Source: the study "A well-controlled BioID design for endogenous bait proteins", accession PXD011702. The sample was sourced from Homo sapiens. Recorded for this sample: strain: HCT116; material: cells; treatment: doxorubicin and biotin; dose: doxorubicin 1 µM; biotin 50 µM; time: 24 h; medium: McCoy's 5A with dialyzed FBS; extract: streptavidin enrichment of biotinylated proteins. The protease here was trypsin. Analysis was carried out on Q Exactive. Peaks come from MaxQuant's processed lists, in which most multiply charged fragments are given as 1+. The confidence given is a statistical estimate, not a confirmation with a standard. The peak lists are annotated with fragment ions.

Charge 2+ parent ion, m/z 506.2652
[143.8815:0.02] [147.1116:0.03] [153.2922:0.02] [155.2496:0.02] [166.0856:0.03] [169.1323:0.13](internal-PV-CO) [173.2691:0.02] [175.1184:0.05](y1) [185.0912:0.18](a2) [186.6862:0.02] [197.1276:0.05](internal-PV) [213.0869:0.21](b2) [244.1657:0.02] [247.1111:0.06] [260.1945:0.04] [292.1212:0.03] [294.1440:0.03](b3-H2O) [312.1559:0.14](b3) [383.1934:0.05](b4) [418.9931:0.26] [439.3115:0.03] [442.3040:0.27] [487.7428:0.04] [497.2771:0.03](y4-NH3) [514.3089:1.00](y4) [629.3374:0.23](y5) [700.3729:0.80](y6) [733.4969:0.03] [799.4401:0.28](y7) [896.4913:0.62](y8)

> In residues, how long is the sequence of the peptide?
Its length is 9 residues.

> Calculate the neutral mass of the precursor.
1010.516 Da, which is the difference m/z − 1.00728 multiplied by 2.

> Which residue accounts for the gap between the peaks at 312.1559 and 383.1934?
That is a gap of 71.0375, so it matches alanine (A) (residue mass 71.0371).

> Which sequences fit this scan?
#1 DPVADPNKR - near certain

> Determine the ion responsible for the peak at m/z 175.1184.
The signal at m/z 175.1184 corresponds to y1, namely the last residue (R), charge 1+.

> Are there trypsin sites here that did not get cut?
1 (after K8).

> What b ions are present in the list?
b2, b3 and b4.